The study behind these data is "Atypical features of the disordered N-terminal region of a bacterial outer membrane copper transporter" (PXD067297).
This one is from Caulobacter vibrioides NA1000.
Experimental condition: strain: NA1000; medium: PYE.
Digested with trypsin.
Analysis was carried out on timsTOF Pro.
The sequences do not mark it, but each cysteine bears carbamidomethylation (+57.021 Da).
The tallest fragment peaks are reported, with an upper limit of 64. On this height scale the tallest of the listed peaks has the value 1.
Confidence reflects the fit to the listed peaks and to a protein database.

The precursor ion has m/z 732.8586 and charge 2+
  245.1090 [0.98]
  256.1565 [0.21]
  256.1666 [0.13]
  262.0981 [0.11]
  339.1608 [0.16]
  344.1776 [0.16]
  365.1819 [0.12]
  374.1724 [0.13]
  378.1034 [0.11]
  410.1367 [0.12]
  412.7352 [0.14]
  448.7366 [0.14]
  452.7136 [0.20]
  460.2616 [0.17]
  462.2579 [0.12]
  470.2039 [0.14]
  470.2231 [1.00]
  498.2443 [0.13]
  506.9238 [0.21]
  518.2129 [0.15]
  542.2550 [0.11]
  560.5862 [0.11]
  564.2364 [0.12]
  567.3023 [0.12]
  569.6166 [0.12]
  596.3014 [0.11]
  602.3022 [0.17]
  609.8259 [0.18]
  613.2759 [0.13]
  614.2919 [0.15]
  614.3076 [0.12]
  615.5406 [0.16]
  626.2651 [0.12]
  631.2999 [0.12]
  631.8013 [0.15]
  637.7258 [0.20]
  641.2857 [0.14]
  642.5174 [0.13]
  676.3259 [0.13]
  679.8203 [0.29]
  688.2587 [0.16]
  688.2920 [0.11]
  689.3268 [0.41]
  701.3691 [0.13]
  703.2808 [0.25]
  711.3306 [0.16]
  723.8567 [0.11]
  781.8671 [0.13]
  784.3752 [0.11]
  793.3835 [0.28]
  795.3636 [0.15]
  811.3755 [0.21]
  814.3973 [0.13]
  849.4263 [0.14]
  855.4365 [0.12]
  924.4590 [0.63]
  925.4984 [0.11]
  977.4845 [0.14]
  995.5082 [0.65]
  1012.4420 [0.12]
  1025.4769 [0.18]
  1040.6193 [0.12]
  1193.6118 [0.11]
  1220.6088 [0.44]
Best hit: GADHMISVIAPGAPE
Estimated confidence: 80%
Neutral mass: 1463.703 Da
Assigned peaks: 245.1090: y_2, 470.2231: y_5, 811.3755: b_8, 924.4590: b_9, 1220.6088: b_13, 977.4845: b_10-H2O, 723.8567: p-H2O^2+